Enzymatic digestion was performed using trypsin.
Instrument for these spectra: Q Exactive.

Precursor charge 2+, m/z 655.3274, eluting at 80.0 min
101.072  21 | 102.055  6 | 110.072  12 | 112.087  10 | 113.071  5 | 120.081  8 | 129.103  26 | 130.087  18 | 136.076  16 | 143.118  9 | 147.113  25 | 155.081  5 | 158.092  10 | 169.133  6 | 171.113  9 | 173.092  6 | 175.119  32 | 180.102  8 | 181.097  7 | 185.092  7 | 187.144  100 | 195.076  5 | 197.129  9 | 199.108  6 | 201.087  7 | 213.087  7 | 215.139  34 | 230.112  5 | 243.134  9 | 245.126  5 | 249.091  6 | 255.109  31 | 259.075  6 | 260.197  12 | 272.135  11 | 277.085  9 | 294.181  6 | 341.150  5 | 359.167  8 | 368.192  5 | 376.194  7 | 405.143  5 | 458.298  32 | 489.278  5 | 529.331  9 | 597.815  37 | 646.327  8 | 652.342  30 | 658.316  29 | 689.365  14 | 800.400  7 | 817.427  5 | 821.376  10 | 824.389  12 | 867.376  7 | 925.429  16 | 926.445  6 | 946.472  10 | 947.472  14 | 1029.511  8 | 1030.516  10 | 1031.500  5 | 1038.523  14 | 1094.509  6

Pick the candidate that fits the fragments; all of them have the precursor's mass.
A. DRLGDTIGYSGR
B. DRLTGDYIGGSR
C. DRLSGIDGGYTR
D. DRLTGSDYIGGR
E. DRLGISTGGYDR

Result: B, DRLTGDYIGGSR. Matched ions (b and y): 7 for A, 11 for B, 5 for C, 6 for D and 5 for E.

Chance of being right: 99%
Peaks accounted for: 597.815 [y11++] | 175.119 [y1] | 255.109 [b2-NH3] | 652.342 [y6] | 658.316 [b6] | 925.429 [y9] | 136.076 [imm(Y)] | 1038.523 [y10] | 824.389 [y8] | 272.135 [b2] | 158.092 [y1-NH3] | 112.087 [imm(R-NH3)] | 821.376 [b7] | 646.327 [parent-H2O++] | 359.167 [y4-NH3] | 376.194 [y4] | 489.278 [y5] | 368.192 [b3-NH3] | 245.126 [y2-NH3]
Probably mixed in: TLM[Oxidation]EQC[Carbamidomethyl]APTIK, charge 2, m/z 654.32; its peaks: 147.113 [y1] | 215.139 [b2] | 260.197 [y2] | 458.298 [y4] | 529.331 [y5] | 689.365 [y6] | 817.427 [y7] | 946.472 [y8]